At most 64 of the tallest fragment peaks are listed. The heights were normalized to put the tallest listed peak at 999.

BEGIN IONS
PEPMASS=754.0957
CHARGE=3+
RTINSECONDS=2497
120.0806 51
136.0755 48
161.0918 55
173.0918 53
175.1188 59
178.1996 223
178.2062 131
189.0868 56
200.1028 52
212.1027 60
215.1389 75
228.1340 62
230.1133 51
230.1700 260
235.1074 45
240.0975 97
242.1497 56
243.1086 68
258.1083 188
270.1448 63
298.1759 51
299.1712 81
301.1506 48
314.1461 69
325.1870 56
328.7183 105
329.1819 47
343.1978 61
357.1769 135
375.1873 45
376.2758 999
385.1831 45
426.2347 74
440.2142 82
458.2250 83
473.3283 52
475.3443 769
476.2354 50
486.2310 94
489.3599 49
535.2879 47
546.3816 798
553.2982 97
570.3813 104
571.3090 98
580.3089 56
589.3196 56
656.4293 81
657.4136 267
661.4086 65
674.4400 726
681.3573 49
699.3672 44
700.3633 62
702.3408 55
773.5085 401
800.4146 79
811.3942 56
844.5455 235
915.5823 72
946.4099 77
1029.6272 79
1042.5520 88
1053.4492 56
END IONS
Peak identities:
mz,ion
161.0918,a2
173.0918,internal TA
189.0868,b2
200.1028,internal AQ
212.1027,internal QT-H2O
215.1389,internal TL
228.1340,internal VQ
230.1133,internal QT
230.1700,cleaved tag
242.1497,internal LQ
243.1086,internal QN
258.1083,b3-H2O
299.1712,internal AVQ
301.1506,internal TAQ
314.1461,internal AQN
325.1870,internal TLQ-H2O
343.1978,internal TLQ
357.1769,b4-H2O
375.1873,b4
376.2758,y1
385.1831,internal AQNA
458.2250,b5-H2O
475.3443,y2
476.2354,b5
546.3816,y3
571.3090,b6-H2O
589.3196,b6
656.4293,y4-H2O
657.4136,y4-NH3
674.4400,y4
699.3672,b7-H2O
773.5085,y5
800.4146,b8-H2O
844.5455,y6
915.5823,y7
1029.6272,y8
Call: TSSVTLQTITAQNAAVQAVK(tmt)
How sure: very high, 99%
Modified residues: a TMT 6/10/11-plex tag on K20
Elemental formula: C94[13C]4H171N26[15N]O33
Theoretical neutral mass: 2259.2637 Da
Precursor error: +0.7 ppm
Explained intensity: 75%
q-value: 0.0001
Taxon: Mus musculus
Neutral mass: 2259.265 Da
Residues whose order the peaks leave open: T1-S2, S3-V4, Q7-Q12

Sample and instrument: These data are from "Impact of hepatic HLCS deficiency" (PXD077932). The sample was obtained from Mus musculus. The sample: run type: fraction series; material: liver; genotype: Hlcs floxed; time: 24 h fasted; tmt mix: eGFP-injected control and iCre-injected Hlcs liver knockout; fraction: 1. The peptides come from proteins digested with trypsin. MS instrument: Orbitrap Fusion Lumos | fragmentation: HCD.